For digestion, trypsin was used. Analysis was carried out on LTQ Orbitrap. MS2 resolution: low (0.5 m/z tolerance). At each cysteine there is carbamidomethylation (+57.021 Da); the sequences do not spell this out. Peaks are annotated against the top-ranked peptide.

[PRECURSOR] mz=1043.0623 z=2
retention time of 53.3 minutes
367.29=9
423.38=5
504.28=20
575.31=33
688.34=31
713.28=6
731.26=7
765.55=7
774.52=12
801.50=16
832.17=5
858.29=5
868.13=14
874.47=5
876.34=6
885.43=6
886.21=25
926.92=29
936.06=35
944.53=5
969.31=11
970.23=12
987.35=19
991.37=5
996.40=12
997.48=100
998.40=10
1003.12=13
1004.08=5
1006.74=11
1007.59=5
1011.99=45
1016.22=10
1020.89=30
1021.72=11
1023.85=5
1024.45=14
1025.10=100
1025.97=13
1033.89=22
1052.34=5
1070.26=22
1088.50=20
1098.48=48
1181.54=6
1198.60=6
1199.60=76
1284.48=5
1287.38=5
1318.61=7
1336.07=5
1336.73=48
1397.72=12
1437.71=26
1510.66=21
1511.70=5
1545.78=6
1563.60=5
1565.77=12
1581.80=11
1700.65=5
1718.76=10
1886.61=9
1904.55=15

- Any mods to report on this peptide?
  Yes, the peptide is modified: a heavy SILAC label on R19.

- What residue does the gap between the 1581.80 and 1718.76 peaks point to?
  The observed gap, 136.96, agrees with the residue mass of histidine (H), 137.06.

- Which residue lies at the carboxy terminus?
  Arginine (R).

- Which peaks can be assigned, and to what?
  y(3) +GER(+6) 367.29; y(4) +H 504.28; y(5) +A 575.31; y(6) +L 688.34; y(7) +L 801.50; y(9) +PV 997.48; y(10) +T 1098.48; y(11) +T 1199.60; y(12) +H 1336.73; y(13) +T 1437.71; y(14) +Q 1565.77; y(16)(2+) +GF 885.43; y(17)(2+) +T 936.06; b(8) 886.21; b(9) +T 987.35; b(10) +T 1088.50; b(12) +PV 1284.48; b(13) +L 1397.72; b(14) +L 1510.66; b(15) +A 1581.80; b(16) +H 1718.76; y(11)-H2O 1181.54; y(12)-H2O 1318.61; y(14)-H2O(2+) 774.52; y(16)-H2O(2+) 876.34; y(17)-H2O(2+) 926.92; b(7)-H2O 731.26; b(9)-H2O 969.31; b(9)-NH3 970.23; b(10)-H2O 1070.26; b(15)-H2O 1563.60; b(16)-H2O 1700.65; a(8) 858.29; precursor-H2O(2+) 1033.89; y(9) 13C 998.40; b(14) 13C 1511.70

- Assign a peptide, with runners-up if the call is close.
  TITGFQTHTTPVLLAHGER(+6), probability 99%